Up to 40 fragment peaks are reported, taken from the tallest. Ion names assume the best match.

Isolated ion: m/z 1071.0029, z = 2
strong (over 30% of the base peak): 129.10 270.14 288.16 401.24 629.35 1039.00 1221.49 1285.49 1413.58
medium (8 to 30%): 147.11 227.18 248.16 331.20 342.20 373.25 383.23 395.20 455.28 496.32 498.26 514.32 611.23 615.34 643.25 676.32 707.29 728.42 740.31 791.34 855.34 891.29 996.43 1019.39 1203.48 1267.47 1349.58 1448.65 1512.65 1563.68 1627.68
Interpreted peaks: 129.10 = y1-H2O, 147.11 = y1, 227.18 = IL internal, 248.16 = y2, 270.14 = b3-H2O, 288.16 = b3, 331.20 = y3-CH4SO, 342.20 = LLD internal, 373.25 = a4, 383.23 = b4-H2O, 395.20 = y3, 401.24 = b4, 455.28 = ILLD internal, 496.32 = b5-H2O, 514.32 = b5, 629.35 = b6, 643.25 = y10++, 676.32 = y6-CH4SO, 707.29 = y11++, 728.42 = b7, 740.31 = y6, 791.34 = y7-CH4SO, 855.34 = y7, 1039.00 = prec-CH4SO++, 1221.49 = y10-CH4SO, 1267.47 = y10-H2O, 1285.49 = y10, 1349.58 = y11-CH4SO, 1413.58 = y11, 1448.65 = y12-CH4SO, 1512.65 = y12, 1563.68 = y13-CH4SO, 1627.68 = y13
Candidate peptides: {"SSILLDVKPW[Dioxidation]DDETDM[Oxidation]TK": "85%", "none of these": "15%"}
Elemental formula: C91H145N21O36S | Monoisotopic mass: 2139.9882 Da | Mass error: +1.4 ppm | Intensity explained: 93% | Neutral mass: 2139.991 Da | Order not shown by the fragments: S1-I3, P9-D11, E13-D15

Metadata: Sample source (organism): Mus musculus. Proteins were subjected to digestion with trypsin. Fragment spectra were generated by HCD and measured on Orbitrap Exploris 480.